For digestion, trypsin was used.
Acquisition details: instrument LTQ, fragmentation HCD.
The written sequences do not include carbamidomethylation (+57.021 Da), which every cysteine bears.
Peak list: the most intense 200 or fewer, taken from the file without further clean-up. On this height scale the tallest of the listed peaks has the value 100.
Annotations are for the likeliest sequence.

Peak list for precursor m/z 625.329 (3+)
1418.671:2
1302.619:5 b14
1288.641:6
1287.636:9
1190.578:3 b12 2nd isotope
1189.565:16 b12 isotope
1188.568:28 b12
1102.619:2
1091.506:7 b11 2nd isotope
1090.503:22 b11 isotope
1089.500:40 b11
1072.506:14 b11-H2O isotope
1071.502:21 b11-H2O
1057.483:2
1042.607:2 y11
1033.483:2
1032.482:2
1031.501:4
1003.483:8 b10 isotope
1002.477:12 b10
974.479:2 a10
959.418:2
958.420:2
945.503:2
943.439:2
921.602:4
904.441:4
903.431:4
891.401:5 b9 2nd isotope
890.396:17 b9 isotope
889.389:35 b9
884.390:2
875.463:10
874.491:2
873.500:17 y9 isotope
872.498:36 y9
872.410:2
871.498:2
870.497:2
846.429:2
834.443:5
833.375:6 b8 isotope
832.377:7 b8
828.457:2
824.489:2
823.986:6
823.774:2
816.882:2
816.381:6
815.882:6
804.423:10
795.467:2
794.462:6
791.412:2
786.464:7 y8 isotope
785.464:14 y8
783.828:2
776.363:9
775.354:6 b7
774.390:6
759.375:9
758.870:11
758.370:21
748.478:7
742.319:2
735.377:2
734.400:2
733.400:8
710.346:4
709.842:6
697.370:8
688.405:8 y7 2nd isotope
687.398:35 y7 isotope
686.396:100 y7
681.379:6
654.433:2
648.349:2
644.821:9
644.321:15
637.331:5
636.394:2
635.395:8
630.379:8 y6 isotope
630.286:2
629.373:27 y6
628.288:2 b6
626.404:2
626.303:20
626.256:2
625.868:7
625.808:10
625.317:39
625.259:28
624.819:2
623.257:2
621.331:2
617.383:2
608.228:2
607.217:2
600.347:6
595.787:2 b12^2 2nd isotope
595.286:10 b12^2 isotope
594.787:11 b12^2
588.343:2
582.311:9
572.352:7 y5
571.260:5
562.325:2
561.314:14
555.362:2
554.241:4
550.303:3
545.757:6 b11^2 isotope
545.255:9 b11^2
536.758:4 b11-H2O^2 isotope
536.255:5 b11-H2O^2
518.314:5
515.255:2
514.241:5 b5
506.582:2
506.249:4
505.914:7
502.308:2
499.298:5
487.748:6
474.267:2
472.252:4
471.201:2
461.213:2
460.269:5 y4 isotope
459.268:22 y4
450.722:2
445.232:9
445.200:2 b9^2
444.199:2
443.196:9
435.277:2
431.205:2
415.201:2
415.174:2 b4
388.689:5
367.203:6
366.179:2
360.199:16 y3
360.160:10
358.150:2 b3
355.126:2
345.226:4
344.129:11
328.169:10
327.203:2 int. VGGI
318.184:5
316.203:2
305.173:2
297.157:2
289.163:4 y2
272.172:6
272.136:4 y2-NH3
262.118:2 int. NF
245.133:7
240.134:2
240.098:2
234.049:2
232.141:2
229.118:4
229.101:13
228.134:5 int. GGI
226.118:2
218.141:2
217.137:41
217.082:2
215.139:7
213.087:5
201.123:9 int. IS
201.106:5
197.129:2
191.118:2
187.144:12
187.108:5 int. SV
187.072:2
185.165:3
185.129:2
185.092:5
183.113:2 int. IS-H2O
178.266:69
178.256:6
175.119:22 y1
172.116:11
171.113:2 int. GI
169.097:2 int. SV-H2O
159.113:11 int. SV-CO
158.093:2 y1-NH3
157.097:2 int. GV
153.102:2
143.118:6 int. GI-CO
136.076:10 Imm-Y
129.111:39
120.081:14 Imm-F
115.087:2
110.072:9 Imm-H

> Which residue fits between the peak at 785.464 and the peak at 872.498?
That is a gap of 87.034, so it matches serine (S) (residue mass 87.032).

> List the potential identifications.
#1 GYHGVNFGGISVGGIVANR (99%)

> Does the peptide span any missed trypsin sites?
None present.

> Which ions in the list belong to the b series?
b3, b4, b5, b6, b7, b8, b9, b10, b11, b12 and b14.

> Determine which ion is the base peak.
What appears at m/z 686.396 is y7, namely the last 7 residues (GGIVANR), charge 1+.